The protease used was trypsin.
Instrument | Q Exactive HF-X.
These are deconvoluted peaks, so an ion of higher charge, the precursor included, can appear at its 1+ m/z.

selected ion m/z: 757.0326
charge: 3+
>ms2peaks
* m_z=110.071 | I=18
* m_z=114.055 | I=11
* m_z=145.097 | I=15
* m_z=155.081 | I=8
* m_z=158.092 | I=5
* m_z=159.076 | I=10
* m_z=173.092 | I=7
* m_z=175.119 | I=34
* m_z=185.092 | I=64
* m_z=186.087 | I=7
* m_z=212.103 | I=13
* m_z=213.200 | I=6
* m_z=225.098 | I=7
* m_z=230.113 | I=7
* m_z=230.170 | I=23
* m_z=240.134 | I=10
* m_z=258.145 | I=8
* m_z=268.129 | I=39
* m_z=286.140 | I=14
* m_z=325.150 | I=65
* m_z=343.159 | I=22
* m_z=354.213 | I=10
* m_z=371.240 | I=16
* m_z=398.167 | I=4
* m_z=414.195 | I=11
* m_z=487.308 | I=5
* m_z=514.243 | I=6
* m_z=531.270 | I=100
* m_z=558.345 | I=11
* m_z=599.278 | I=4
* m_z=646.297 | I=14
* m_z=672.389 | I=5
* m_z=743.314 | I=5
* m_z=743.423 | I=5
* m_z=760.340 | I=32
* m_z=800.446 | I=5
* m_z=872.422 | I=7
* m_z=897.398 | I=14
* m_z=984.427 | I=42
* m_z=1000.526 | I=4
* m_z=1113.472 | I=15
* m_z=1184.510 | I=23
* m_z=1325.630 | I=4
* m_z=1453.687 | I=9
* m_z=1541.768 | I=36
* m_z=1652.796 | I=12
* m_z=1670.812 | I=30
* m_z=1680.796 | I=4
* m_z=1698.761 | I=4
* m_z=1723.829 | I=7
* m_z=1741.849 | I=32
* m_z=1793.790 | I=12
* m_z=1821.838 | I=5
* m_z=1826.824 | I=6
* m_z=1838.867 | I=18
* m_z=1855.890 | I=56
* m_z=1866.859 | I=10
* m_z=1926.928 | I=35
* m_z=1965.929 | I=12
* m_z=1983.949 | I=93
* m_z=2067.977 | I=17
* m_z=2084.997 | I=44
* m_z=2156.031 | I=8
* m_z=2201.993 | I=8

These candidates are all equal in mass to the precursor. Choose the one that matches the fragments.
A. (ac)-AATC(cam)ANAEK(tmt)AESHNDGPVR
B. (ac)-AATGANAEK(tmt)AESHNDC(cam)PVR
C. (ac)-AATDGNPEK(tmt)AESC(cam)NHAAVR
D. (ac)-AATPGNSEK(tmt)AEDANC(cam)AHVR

B. In terms of matched b and y ions, the counts are 8 for A, 23 for B, 8 for C and 8 for D.

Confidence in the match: 0.99
Annotated peaks:
110.071 → immonium H
114.055 → b1
145.097 → internal AT-CO
155.081 → internal AT-H2O
158.092 → y1-NH3
159.076 → internal TG
173.092 → internal AT
175.119 → y1
185.092 → b2
186.087 → internal AN
212.103 → internal ATG-H2O
225.098 → internal SH
230.113 → internal ATG
230.170 → whole tag
258.145 → a3
268.129 → b3-H2O
286.140 → b3
325.150 → b4-H2O
343.159 → b4
354.213 → y3-NH3
371.240 → y3
414.195 → b5
487.308 → internal EK(tmt)
514.243 → y4-NH3
531.270 → y4
558.345 → internal AEK(tmt)
599.278 → b7
646.297 → y5
672.389 → internal NAEK(tmt)
743.314 → y6-NH3
760.340 → y6
897.398 → y7
984.427 → y8
1113.472 → y9
1184.510 → y10
1541.768 → y11
1652.796 → y12-H2O
1670.812 → y12
1723.829 → y13-H2O
1741.849 → y13
1838.867 → y14-NH3
1855.890 → y14
1926.928 → y15
1965.929 → y16-H2O
1983.949 → y16
2067.977 → y17-NH3
2084.997 → y17
2156.031 → y18